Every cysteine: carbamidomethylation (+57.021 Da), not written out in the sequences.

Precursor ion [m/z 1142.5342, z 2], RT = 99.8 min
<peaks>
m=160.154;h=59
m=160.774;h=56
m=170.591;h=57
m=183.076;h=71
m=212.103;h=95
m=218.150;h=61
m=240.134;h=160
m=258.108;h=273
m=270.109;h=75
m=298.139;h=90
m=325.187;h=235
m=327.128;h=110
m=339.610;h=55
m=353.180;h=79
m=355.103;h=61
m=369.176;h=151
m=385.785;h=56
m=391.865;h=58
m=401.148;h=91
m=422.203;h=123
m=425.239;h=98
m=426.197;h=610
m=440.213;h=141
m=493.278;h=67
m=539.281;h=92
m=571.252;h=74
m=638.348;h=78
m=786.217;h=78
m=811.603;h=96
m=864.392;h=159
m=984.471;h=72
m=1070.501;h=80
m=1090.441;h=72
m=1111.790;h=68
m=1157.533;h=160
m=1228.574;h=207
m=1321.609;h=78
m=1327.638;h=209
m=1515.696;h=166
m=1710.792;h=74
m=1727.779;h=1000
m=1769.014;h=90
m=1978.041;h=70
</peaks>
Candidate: EAGISVPDGMVASSSEEAYSVAK
Estimated probability: 0.90
Modifications: none
Formula: C96H154N24O38S
Theoretical neutral mass: 2283.0577 Da
Precursor error: -1.7 ppm
Intensity explained: 54%
Bond coverage: 9 of 22
Observed mass: 2283.054 Da
Peak labels:
183.08,b2-H2O
218.15,y2
258.11,b3
270.11,int(PDG)
353.18,b4-H2O
369.18,int(VPDG)
401.15,int(PDGM)
440.21,b5-H2O
539.28,b6-H2O
571.25,int(PDGMVA)
638.35,y6
864.39,y17 2+
1070.50,y10
1157.53,y11
1228.57,y12
1327.64,y13
1515.70,y15
1727.78,y17

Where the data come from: The sample material stems from Sparus aurata. The sample: material: liver; trial: overcrowding; time: 54 days. For digestion, trypsin was used. Mass spectrometer used: Q Exactive.